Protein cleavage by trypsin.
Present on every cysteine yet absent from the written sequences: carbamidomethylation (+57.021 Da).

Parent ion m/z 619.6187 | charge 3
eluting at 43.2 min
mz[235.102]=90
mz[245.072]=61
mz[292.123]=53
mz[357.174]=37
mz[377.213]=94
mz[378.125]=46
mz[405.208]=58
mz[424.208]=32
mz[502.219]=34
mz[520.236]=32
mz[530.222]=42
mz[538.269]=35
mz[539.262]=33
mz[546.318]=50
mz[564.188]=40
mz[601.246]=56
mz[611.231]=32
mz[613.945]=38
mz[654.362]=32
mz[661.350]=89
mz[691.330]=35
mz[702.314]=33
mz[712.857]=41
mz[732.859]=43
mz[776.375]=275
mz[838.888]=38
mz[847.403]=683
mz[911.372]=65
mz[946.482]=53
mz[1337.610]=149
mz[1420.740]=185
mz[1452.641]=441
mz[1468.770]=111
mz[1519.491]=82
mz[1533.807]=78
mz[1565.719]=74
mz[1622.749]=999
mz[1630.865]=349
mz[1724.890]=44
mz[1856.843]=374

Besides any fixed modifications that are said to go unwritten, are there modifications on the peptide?
No reportable modification.

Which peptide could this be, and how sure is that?
YAGIDFDEVADDEAAKK
Est. probability: 99%

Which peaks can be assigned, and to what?
| m/z | ion |
|---|---|
| 235.10 | b2 |
| 292.12 | b3 |
| 357.17 | internal AGID |
| 377.21 | a4 |
| 378.13 | internal DFD |
| 405.21 | b4 |
| 424.21 | y8++ |
| 502.22 | b5-H2O |
| 520.24 | b5 |
| 538.27 | y10++ |
| 546.32 | y5 |
| 613.95 | precursor-NH3+++ |
| 661.35 | y6 |
| 776.38 | y7 |
| 838.89 | y16-NH3++ |
| 847.40 | y8 |
| 911.37 | b8 |
| 946.48 | y9 |
| 1337.61 | y12 |
| 1452.64 | y13 |
| 1565.72 | y14 |
| 1622.75 | y15 |
| 1856.84 | precursor |

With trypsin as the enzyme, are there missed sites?
After K16; 1 in total.